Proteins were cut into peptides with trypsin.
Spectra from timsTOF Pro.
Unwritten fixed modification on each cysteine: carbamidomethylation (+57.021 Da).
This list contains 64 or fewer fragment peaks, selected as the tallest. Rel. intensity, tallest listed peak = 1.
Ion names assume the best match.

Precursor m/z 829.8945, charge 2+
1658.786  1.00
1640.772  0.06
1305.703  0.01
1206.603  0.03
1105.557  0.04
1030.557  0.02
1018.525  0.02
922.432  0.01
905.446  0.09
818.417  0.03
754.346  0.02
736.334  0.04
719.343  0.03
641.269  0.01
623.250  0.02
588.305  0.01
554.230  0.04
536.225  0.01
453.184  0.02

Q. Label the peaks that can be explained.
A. 588.31 is y5+; 719.34 is y6+ +M; 818.42 is y7+ +V; 905.45 is y8+ +S; 1018.53 is y9+ +I; 1105.56 is y10+ +S; 1206.60 is y11+ +T; 453.18 is b4+; 554.23 is b5+ +T; 754.35 is b7+ +SI; 536.23 is b5-H2O+; 623.25 is b6-H2O+; 736.33 is b7-H2O+; 922.43 is b9-H2O+; 1658.79 is precursor+

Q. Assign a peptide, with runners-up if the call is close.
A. (-17.03)-QHGFTSISVMNEVAR, very strong, 99%